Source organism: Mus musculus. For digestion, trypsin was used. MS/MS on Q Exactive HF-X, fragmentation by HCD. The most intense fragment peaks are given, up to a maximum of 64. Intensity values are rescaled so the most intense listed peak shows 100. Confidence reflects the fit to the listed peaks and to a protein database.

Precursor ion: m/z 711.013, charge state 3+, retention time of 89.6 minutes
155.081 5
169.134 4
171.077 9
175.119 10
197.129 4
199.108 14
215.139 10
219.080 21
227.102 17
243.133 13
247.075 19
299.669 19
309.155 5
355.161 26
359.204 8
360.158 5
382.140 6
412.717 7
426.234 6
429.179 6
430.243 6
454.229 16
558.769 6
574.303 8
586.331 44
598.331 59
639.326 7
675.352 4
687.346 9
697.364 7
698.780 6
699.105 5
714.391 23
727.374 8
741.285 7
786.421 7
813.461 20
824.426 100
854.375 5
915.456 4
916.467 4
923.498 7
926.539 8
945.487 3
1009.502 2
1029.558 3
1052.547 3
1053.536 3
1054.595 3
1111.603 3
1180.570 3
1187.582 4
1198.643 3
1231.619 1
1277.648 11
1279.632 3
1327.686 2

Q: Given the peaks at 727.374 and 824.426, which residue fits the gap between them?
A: Observed 97.052, residue mass 97.053, matched to proline (P).

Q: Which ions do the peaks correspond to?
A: y1 +R 175.119; y3 +PS 359.204; y4 +A 430.243; y6 +PA 598.331; y6^2+ 299.669; y7 +E 727.374; y8 +P 824.426; y8^2+ 412.717; y9 +V 923.498; y10 +E 1052.547; y13 +PGA 1277.648; y13^2+ 639.326; b2 +DM 247.075; b3 +I 360.158; b7 854.375; b4-H2O 429.179; a2 219.080; PG internal 155.081; VP-CO internal 169.134; VP internal 197.129; PE-CO internal 199.108; PE internal 227.102; PGAE internal 355.161; SMY internal 382.140; PGAEV internal 454.229

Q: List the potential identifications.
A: DMISMYLPGAEVPEPAAPSR
Probability: 99%

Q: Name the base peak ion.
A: The signal at m/z 824.426 is annotated y8: the last 8 residues (PEPAAPSR), charge 1+.

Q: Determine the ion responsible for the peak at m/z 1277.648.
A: The signal at m/z 1277.648 is annotated y13: the last 13 residues (PGAEVPEPAAPSR), charge 1+.

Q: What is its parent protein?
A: Transcription factor SOX-2 (Sox2, P48432), residues 274 to 293.